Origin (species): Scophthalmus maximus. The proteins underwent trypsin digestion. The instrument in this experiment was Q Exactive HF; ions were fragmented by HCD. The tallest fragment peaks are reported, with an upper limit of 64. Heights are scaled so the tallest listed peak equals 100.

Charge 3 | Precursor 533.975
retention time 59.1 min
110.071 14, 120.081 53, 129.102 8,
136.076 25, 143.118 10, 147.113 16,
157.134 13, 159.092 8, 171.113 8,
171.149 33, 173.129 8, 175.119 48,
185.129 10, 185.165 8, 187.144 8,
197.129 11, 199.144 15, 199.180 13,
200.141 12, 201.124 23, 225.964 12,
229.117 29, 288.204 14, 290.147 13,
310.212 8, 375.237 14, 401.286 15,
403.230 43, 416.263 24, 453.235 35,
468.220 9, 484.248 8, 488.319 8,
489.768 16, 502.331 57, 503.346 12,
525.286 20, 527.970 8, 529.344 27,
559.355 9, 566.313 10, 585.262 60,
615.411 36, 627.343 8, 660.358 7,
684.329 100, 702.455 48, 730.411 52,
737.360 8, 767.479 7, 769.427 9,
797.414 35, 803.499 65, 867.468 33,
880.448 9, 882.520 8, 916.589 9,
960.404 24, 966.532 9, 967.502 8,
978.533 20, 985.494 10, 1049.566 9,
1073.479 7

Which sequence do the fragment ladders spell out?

From precursor m/z 533.975 and charge 3+, the neutral mass comes to 1598.903 Da.

y ladder, starting at 19.018 for water plus a proton, read from the C-terminus:
y1 175.119: +156.101 = R
y2 288.204: +113.085 = L/I
y3 401.286: +113.082 = L/I
y4 502.331: +101.045 = T
y5 615.411: +113.080 = L/I
y6 702.455: +87.044 = S
y7 803.499: +101.044 = T
y8 916.589: +113.090 = L/I
MH+ minus the last y ion: 683.32 = a gap, not read here

b fragments, read from the N-terminus, starting with one proton (1.007):
b? 585.262: +584.255 = a gap, not read here
b? 684.329: +99.067 = V
b? 797.414: +113.085 = L/I
b? 985.494: +188.080 = tentatively G + M, or S + T, order unknown

These singly charged ions give only part of the sequence: <584.255>VLTSLTLLR. Mass does not tell L from I, so L stands for either.

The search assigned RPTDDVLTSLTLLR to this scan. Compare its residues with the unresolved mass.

584.255 = RPTDD (calculated 584.255)
Calculated mass 1598.899 Da; observed 1598.903 Da.

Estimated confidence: 99%
Ions assigned: 173.129 internal SL-CO, 175.119 y1+, 201.124 internal SL, 288.204 y2+, 401.286 y3+, 484.248 b9-H2O++, 502.331 y4+, 527.970 precursor-H2O+++, 585.262 b5+, 615.411 y5+, 684.329 b6+, 702.455 y6+, 797.414 b7+, 803.499 y7+, 880.448 b8-H2O+, 916.589 y8+, 985.494 b9+